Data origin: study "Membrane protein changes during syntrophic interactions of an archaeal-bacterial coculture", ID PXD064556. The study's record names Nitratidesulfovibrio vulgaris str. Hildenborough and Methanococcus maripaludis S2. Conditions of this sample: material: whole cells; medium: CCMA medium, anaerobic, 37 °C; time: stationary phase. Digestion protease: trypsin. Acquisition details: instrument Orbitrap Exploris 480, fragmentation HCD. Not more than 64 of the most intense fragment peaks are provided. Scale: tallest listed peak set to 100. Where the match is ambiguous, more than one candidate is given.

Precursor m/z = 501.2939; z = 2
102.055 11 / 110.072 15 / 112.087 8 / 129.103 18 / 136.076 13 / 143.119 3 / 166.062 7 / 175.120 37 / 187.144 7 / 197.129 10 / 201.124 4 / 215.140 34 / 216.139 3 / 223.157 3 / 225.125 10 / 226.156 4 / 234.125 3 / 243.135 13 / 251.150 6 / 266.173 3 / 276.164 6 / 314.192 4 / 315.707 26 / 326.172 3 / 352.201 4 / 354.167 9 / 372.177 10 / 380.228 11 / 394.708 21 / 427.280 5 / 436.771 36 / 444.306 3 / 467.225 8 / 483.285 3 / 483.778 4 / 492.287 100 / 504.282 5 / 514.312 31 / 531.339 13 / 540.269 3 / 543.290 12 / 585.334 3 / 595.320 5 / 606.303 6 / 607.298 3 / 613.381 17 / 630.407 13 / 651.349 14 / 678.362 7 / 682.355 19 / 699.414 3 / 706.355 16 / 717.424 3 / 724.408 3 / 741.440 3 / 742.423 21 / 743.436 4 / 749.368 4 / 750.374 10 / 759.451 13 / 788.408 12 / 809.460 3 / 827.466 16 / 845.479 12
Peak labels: y1 +R (175.12), y3 +IR (444.31), y4 +S (531.34), y4++ (266.17), y5 +V (630.41), y5++ (315.71), y6 +E (759.45), y6++ (380.23), y7++ +L (436.77), b2 +EL (243.14), b3 +E (372.18), b7 (827.47), y2-NH3 (314.19), y3-NH3 (427.28), y4-NH3 (514.31), y5-NH3 (613.38), y6-H2O (741.44), y6-NH3 (742.42), b2-H2O (225.13), b3-H2O (354.17), b5-H2O (540.27), b7-H2O (809.46), a1 (102.06), a2 (215.14), parent-H2O++ (492.29), internal-SI (201.12), immonium R-NH3 (112.09)
Best match: ELEVSIRR - 99%
PTMs: none; Molecular formula: C42H76N14O14; Theoretical neutral mass: 1000.5665 Da; Precursor mass error: +6.7 ppm; Bond coverage: 6 of 7; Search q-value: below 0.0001; Protein match: DafA protein (DVU_1875, Q72AW5); Position in protein: 98-105; Measured neutral mass: 1000.573 Da; Order not fixed by the main ion series: I6-R7
Further peaks fit a co-eluting peptide: TIHFVETR (2+, m/z 501.78): b3 (352.20), y4 (504.28), y5 (651.35), y6 (788.41)